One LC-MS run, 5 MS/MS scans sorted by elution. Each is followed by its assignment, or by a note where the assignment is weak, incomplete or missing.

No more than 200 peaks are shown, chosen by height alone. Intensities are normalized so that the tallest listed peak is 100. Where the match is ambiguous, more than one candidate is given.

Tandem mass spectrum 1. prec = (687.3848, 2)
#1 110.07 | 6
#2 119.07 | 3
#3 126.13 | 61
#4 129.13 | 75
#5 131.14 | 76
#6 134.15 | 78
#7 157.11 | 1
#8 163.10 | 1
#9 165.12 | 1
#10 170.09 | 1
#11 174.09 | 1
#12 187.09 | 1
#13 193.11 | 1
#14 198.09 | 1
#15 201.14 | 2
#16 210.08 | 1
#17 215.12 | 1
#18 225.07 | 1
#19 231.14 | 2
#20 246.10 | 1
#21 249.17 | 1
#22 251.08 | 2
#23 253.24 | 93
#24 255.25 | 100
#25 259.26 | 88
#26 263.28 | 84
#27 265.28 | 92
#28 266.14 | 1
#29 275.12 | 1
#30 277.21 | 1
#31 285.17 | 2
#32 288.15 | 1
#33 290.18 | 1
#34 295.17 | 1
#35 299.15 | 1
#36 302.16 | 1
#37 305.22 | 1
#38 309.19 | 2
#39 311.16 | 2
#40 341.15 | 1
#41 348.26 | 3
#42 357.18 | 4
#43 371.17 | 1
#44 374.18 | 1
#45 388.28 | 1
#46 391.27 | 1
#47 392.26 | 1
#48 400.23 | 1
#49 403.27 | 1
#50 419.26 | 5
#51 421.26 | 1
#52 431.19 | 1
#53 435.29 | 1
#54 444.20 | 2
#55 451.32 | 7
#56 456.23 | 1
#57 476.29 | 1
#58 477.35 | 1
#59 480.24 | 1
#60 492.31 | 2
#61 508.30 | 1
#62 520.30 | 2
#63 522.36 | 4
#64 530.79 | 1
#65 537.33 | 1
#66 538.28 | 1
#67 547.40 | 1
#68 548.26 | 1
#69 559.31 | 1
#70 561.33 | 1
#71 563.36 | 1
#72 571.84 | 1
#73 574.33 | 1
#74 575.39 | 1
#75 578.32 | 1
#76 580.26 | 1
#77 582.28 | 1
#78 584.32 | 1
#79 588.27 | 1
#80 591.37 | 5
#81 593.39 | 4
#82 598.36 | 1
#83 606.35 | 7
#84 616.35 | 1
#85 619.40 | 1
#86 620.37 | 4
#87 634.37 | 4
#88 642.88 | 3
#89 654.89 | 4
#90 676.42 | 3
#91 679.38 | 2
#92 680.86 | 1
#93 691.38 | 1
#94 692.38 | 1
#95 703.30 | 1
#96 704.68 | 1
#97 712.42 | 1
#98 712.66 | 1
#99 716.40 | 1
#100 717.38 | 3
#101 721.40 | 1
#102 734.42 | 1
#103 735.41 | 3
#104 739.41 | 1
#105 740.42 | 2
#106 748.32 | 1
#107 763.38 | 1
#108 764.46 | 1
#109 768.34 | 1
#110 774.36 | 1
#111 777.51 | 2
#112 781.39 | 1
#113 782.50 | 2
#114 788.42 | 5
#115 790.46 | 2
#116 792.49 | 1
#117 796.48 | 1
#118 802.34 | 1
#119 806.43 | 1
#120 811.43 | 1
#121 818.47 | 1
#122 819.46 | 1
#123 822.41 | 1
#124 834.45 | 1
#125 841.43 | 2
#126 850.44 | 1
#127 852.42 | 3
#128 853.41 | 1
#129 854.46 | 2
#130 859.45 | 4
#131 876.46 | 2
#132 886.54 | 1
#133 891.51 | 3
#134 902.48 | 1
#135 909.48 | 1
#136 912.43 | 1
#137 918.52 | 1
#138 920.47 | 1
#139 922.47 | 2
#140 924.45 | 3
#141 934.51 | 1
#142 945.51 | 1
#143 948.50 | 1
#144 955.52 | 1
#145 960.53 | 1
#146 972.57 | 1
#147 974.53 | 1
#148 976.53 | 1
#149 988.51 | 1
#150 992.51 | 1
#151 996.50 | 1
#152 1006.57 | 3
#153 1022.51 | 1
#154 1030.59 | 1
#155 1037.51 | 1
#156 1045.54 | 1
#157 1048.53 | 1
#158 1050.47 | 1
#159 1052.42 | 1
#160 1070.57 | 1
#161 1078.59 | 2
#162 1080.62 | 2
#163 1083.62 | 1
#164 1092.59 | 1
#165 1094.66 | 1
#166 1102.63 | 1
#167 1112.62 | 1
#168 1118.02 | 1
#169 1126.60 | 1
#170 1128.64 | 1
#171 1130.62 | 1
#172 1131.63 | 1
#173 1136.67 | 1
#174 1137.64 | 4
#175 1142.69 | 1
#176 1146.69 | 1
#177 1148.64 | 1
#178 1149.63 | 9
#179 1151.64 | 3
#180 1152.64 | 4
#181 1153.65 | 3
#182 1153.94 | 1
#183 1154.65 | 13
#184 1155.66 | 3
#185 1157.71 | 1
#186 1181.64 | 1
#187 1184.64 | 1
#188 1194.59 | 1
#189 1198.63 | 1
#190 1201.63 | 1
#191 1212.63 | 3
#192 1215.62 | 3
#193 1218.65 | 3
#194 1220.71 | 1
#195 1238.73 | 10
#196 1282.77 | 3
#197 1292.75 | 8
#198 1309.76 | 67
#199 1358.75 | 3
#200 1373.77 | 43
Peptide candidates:
* [TMTpro]-NTNM[Oxidation]AAK[TMTpro] (good)
Labelled peaks:
y(1)+ 451.32
y(2)+ 522.36
y(3)+ 593.39
y(4)+ 740.42
y(6)+ 955.52
b(1)+ 419.26
b(2)+ 520.30
b(4)+ 781.39
b(5)+ 852.42
b(4)-CH4SO+ 717.38
b(4)-H2O+ 763.38
b(5)-CH4SO+ 788.42
b(6)-CH4SO+ 859.45
a(1)+ 391.27
a(2)+ 492.31
a(3)+ 606.35
prec+ 1373.77
reporter 126.13
reporter 129.13
reporter 131.14
reporter 134.15

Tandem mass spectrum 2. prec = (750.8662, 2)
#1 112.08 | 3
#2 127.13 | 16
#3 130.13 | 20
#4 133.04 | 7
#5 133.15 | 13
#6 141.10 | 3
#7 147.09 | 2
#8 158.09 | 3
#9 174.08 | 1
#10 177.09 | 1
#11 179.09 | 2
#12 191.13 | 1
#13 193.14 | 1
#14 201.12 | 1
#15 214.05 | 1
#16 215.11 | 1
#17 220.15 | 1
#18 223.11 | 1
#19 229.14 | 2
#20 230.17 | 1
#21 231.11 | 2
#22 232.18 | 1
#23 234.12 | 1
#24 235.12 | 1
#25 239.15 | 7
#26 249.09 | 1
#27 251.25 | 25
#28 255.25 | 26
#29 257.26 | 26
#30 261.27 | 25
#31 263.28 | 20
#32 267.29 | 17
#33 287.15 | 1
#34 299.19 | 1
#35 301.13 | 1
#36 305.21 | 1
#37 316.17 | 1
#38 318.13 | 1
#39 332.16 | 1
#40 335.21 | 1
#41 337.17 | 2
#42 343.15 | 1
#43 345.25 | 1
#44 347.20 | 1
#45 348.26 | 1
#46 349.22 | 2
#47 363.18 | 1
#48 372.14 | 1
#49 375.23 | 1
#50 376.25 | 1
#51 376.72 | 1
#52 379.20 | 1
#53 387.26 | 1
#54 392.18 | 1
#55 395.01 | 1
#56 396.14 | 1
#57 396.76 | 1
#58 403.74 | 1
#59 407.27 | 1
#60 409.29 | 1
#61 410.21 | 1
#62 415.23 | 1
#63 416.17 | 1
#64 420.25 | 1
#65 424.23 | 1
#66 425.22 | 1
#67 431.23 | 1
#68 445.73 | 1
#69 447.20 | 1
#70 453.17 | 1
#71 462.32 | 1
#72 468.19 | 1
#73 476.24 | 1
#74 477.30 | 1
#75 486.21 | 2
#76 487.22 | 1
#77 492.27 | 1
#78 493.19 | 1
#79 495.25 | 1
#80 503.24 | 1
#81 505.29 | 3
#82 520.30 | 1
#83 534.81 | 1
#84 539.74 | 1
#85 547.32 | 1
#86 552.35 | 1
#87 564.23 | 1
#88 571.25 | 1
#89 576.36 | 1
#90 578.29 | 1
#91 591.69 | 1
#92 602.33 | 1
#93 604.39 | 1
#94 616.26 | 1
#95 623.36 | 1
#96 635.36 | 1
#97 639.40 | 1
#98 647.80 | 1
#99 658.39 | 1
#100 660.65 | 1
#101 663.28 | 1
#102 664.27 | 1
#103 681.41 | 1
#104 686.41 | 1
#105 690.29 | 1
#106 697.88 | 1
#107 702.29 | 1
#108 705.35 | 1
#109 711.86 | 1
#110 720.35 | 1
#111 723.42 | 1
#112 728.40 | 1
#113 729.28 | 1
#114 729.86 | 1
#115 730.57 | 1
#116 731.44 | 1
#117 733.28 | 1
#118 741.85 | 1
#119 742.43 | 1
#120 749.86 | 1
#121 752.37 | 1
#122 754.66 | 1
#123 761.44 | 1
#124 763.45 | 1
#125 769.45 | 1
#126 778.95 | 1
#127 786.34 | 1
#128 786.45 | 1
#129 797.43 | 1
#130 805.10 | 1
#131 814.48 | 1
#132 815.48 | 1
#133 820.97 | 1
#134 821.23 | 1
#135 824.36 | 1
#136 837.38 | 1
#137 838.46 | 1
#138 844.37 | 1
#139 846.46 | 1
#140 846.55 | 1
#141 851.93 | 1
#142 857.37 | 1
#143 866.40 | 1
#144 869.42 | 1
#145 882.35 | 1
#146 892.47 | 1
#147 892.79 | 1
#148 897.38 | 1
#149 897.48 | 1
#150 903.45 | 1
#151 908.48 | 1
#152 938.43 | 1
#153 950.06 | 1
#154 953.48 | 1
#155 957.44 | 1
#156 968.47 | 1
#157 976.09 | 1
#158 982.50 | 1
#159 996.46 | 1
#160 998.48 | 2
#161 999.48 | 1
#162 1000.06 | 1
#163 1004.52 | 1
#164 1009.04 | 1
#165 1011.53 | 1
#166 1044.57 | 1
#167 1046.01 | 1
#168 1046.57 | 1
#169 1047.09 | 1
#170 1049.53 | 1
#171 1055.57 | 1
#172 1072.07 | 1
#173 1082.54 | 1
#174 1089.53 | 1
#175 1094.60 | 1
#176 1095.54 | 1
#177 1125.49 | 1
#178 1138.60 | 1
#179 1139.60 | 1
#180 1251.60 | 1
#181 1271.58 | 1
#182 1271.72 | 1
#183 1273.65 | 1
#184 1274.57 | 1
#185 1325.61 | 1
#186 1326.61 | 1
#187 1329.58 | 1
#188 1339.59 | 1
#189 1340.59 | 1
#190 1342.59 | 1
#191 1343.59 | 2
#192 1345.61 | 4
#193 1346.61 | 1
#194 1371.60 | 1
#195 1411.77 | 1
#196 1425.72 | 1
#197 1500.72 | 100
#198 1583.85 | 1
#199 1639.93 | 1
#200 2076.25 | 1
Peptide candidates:
* [TMTpro]-AEVFSC[Carbamidomethyl]PAC[Carbamidomethyl]R (good)
Labelled peaks:
y(4)+ 503.24
y(5)+ 663.28
y(7)+ 897.38
y(9)+ 1125.49
b(1)+ 376.25
b(2)+ 505.29
b(5)+ 838.46
b(6)+ 998.48
b(7)+ 1095.54
y(1)-NH3+ 158.09
y(4)-NH3+ 486.21
y(6)-NH3+ 733.28
a(1)+ 348.26
a(2)+ 477.30
a(3)+ 576.36
prec-H2O++ 741.85
prec+ 1500.72
reporter 127.13
reporter 130.13
reporter 133.15
y(4)-NH3+ M+1 487.22
b(6)+ M+1 999.48

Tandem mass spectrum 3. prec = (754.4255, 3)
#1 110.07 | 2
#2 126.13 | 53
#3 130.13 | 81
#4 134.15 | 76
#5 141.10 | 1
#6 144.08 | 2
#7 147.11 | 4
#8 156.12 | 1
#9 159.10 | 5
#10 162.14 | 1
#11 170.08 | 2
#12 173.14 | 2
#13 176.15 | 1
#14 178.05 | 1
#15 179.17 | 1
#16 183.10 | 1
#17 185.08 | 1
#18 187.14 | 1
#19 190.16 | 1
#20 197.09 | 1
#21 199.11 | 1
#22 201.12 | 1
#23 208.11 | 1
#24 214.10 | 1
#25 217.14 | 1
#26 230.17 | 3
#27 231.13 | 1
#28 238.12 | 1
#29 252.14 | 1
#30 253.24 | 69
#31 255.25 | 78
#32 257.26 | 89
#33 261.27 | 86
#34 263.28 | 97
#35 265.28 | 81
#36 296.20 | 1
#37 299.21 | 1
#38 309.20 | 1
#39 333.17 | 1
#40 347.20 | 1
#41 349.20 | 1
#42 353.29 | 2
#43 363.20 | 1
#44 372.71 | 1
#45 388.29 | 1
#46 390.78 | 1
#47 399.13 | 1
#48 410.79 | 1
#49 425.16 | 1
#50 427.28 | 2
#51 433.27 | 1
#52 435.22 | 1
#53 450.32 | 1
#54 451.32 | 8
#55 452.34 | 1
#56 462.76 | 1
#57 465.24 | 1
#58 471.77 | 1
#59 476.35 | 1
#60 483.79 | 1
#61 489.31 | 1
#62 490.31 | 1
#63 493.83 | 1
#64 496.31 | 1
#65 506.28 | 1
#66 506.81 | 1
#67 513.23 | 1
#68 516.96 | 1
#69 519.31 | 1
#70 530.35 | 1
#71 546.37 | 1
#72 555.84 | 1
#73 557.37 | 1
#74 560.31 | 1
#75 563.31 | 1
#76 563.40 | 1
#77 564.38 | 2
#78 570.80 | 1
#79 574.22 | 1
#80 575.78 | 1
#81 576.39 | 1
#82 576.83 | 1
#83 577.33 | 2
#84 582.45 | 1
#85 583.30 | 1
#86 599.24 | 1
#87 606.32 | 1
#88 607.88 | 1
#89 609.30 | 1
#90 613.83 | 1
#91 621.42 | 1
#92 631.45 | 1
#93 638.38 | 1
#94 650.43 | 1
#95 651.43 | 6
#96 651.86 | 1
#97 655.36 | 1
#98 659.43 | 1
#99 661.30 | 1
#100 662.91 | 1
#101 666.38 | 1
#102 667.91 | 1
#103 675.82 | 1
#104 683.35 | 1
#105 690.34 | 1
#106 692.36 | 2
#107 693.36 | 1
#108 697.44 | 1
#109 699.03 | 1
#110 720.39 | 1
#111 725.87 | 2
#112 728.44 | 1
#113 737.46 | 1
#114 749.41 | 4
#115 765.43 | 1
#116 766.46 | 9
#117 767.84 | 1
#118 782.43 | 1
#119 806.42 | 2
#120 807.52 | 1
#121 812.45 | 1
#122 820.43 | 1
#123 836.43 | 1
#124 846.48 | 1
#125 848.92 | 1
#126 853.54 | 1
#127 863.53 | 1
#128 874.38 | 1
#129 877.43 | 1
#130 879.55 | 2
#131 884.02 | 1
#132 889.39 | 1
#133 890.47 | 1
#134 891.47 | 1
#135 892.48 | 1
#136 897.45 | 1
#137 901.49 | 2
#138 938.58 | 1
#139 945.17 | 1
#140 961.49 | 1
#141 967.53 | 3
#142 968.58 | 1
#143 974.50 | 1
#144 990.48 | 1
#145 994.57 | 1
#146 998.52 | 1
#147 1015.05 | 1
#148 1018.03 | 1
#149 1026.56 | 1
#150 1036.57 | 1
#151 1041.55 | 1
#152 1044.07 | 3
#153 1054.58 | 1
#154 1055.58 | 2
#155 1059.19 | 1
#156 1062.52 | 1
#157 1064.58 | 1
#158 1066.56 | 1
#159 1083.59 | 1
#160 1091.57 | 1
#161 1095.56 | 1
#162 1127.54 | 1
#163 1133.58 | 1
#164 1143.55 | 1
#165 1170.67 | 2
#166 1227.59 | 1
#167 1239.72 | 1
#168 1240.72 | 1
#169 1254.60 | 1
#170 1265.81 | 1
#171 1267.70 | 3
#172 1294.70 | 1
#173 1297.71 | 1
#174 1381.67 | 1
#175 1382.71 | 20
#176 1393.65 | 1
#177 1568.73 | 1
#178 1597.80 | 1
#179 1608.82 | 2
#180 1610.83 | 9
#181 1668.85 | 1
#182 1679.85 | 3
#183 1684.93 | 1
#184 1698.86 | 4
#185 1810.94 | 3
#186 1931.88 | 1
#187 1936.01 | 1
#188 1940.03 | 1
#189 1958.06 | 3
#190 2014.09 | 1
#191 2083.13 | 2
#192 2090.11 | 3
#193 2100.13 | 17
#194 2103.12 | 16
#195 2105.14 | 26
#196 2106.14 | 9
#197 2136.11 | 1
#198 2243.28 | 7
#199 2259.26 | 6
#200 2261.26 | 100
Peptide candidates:
* [TMTpro]-K[TMTpro]DDWNDIDSIK[TMTpro] (good)
Labelled peaks:
y(1)+ 451.32
y(3)+ 651.43
y(4)+ 766.46
y(5)+ 879.55
y(6)+ 994.57
y(8)+ 1294.70
b(4)++ 577.33
b(5)+ 1267.70
b(6)+ 1382.71
b(8)+ 1610.83
b(10)+ 1810.94
y(7)-NH3+ 1091.57
b(6)-NH3++ 683.35
b(9)-H2O+ 1679.85
b(10)-NH3++ 897.45
prec+ 2261.26
reporter 126.13
reporter 130.13
reporter 134.15

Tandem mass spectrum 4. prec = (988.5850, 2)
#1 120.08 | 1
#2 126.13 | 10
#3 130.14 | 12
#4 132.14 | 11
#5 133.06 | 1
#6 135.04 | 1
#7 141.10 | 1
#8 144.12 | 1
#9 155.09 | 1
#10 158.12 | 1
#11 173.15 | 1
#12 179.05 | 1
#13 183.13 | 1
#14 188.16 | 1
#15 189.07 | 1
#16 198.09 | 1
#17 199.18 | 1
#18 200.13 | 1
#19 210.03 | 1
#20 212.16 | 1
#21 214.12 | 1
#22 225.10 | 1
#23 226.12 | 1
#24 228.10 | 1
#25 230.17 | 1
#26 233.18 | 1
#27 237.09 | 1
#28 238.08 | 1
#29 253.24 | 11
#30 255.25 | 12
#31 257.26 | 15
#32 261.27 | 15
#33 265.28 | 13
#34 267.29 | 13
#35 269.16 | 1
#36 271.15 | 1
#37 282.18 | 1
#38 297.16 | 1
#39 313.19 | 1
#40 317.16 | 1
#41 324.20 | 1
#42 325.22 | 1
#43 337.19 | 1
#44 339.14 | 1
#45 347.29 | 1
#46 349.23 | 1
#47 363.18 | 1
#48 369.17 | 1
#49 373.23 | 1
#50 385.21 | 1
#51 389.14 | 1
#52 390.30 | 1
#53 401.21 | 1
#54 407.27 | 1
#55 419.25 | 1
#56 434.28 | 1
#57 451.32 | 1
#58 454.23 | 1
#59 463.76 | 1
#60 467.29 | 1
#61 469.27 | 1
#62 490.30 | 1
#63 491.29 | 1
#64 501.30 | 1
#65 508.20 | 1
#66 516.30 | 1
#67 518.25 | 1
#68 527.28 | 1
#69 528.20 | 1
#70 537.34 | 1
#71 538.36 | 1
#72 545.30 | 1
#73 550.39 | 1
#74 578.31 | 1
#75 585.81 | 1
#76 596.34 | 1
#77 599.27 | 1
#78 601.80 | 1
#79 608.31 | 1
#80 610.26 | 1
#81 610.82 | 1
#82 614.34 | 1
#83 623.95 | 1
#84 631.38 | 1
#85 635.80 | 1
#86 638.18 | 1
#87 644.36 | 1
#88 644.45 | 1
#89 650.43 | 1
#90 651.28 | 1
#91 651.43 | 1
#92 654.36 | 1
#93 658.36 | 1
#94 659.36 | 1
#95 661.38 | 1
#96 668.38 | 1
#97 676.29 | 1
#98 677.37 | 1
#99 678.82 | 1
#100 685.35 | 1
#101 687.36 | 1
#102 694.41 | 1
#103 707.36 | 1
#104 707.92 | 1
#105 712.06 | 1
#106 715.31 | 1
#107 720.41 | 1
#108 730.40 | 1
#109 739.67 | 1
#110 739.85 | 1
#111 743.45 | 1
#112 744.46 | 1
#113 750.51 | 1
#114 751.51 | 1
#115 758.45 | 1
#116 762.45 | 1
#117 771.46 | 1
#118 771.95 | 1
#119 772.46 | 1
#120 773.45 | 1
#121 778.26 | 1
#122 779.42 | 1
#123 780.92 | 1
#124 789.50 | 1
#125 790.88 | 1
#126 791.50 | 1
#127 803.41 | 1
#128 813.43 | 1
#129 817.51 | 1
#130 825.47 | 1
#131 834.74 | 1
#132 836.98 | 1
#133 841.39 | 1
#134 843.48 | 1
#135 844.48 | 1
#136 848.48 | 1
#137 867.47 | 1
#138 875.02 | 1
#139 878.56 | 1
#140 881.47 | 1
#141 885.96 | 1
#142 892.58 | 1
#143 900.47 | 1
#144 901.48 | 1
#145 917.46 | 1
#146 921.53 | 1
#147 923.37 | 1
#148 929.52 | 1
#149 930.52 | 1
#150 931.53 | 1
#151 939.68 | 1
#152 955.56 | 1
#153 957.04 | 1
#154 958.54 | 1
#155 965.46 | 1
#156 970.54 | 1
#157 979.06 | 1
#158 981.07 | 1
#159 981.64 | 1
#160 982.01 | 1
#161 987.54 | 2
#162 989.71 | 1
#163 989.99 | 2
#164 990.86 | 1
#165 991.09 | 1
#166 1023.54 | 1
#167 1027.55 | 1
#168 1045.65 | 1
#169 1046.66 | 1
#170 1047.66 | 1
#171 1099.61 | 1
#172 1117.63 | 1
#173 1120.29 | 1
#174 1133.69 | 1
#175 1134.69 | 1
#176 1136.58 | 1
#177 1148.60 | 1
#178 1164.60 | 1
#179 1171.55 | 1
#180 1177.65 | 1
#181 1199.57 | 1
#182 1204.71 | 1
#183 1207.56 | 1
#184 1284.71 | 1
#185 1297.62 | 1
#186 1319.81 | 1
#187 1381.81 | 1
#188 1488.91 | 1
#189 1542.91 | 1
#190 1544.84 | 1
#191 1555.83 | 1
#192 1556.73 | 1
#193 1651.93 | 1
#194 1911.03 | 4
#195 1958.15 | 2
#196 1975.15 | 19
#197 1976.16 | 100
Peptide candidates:
* [TMTpro]-EGPALASPAQVLSK[TMTpro] (tentative)
Labelled peaks:
y(1)+ 451.32
y(2)+ 538.36
y(3)+ 651.43
y(4)+ 750.51
y(5)+ 878.56
y(7)+ 1046.66
y(8)+ 1133.69
y(9)+ 1204.71
y(12)++ 743.45
y(13)+ 1542.91
y(13)++ 771.95
b(2)+ 491.29
b(4)+ 659.36
b(5)+ 772.46
b(6)+ 843.48
b(6)-H2O+ 825.47
a(5)+ 744.46
prec+ 1976.16
reporter 126.13
reporter 130.14
reporter 132.14
b(6)+ M+1 844.48
y(7)+ M+1 1047.66
y(8)+ M+1 1134.69

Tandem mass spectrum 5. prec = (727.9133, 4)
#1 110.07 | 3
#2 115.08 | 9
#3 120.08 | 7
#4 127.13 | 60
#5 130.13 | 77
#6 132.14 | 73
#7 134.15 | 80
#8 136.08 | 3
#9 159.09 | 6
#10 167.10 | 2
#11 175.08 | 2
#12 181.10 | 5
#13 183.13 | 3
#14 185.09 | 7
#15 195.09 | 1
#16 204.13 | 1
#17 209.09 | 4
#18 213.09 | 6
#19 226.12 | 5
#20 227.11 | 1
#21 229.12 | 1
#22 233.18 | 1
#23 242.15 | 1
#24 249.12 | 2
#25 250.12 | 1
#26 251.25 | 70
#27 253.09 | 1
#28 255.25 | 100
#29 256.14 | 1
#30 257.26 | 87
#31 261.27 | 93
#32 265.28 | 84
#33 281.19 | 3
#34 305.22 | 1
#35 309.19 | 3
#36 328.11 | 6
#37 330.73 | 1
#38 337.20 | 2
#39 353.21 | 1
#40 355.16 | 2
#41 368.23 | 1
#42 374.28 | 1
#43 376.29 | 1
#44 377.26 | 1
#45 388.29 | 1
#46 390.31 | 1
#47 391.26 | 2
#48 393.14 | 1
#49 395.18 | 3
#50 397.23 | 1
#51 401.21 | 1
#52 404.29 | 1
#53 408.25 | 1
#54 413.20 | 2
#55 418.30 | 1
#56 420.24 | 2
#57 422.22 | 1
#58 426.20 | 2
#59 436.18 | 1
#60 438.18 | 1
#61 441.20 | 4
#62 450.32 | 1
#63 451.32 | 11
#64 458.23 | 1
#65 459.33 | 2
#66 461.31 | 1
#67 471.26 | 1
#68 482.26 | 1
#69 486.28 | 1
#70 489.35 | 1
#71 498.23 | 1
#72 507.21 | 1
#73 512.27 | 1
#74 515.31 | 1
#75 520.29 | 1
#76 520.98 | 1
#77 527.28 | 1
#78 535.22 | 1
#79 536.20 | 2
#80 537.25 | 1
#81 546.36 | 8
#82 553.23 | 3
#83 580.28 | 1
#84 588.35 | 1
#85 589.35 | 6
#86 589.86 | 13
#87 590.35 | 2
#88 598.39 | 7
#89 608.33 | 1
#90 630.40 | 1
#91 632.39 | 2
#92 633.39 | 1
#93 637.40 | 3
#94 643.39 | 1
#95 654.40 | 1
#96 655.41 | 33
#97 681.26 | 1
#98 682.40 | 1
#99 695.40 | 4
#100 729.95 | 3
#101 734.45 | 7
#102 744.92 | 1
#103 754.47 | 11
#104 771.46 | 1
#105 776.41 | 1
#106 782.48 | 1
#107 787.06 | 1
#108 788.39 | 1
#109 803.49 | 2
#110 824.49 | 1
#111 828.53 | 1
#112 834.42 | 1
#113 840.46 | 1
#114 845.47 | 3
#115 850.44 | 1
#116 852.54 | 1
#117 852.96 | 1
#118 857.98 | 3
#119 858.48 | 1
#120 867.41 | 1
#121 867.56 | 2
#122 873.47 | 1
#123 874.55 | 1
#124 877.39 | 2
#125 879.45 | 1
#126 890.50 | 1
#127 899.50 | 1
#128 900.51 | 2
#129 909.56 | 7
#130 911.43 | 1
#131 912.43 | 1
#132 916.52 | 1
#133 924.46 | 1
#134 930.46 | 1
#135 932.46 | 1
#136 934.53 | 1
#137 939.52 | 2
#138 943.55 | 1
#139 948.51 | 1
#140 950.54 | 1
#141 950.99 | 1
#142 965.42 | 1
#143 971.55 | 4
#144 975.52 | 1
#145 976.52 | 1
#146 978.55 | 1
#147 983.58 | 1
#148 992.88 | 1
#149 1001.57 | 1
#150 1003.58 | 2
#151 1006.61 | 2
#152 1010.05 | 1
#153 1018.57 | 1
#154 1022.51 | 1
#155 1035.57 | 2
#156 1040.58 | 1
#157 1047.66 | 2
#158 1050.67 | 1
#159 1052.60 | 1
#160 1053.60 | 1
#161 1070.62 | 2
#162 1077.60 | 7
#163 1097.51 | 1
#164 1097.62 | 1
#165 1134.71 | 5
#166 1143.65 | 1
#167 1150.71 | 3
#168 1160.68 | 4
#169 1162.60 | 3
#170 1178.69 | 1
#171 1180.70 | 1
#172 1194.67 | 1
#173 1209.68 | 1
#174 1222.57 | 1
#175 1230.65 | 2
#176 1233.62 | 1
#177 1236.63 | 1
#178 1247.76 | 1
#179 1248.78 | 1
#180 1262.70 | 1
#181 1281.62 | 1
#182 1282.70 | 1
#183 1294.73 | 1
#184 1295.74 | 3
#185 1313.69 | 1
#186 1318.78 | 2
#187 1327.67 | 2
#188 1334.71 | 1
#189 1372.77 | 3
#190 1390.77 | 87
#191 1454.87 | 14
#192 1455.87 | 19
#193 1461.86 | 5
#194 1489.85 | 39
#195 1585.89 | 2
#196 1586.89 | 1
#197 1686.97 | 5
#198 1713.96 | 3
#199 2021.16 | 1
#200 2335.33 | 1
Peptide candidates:
* [TMTpro]-DK[TMTpro]GPATPDVPQPDDLVGFK[TMTpro] (firm)
Labelled peaks:
y(1)+ 451.32
y(2)+ 598.39
y(3)+ 655.41
y(4)+ 754.47
y(5)+ 867.56
y(7)+ 1097.62
y(8)+ 1194.67
b(1)+ 420.24
b(2)+ 852.54
b(3)+ 909.56
b(4)+ 1006.61
b(6)+ 1178.69
b(6)++ 589.86
b(8)+ 1390.77
b(9)+ 1489.85
b(11)++ 857.98
y(3)-H2O+ 637.40
b(6)-H2O+ 1160.68
b(8)-H2O+ 1372.77
a(6)+ 1150.71
a(9)+ 1461.86
internal GPA 226.12
internal PDD 328.11
internal TPDV 413.20
internal PDDL 441.20
internal PQPDD 553.23
imm. F 120.08
reporter 127.13
reporter 130.13
reporter 132.14
reporter 134.15
b(6)++ M+1 590.35

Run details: Sample species: Cricetulus griseus. The sample: run type: fraction series; strain: CHO-K1 GS; material: cells; extract: tryptic peptides, high pH reversed-phase fraction; fraction: fraction 3. Proteolytic enzyme: trypsin. Instrument: timsTOF Pro.